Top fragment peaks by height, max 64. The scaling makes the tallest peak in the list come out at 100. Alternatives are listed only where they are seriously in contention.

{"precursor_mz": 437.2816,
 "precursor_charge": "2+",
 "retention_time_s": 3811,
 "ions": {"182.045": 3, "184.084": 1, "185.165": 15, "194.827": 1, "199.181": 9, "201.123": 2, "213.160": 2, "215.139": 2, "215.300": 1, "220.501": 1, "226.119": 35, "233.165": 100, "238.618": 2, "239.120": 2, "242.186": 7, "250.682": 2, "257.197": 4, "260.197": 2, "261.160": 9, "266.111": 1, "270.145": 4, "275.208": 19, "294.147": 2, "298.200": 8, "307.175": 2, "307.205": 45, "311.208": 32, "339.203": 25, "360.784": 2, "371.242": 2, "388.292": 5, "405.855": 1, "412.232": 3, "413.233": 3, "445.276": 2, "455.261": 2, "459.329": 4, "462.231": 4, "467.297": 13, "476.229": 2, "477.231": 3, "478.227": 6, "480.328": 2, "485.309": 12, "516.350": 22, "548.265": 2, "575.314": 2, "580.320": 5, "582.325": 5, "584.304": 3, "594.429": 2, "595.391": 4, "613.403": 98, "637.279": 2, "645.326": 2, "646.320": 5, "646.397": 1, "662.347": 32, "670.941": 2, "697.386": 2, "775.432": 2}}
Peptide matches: {"FIPGAIKK": "99%"}
Mods: none; Formula: C43H72N10O9; Calculated mass: 872.5484 Da; Cleavages seen: 5 of 7; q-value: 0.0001; Taxon: Chlorobaculum tepidum; Precursor neutral mass: 872.549 Da
Peak identities: 275.21 -> y2 +KK | 388.29 -> y3 +I | 459.33 -> y4 +A | 516.35 -> y5 +G | 613.40 -> y6 +P | 307.21 -> y6²⁺ | 261.16 -> b2 +FI | 257.20 -> y2-H2O | 233.17 -> a2 | 226.12 -> PGA internal | 242.19 -> IK internal | 339.20 -> IPGA internal | 467.30 -> PGAIK internal

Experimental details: Sample origin: Chlorobaculum tepidum TLS. Recorded for this sample: material: whole cell lysate; time: 40 hours post incubation. Cleaved with trypsin. The fragmentation method was HCD.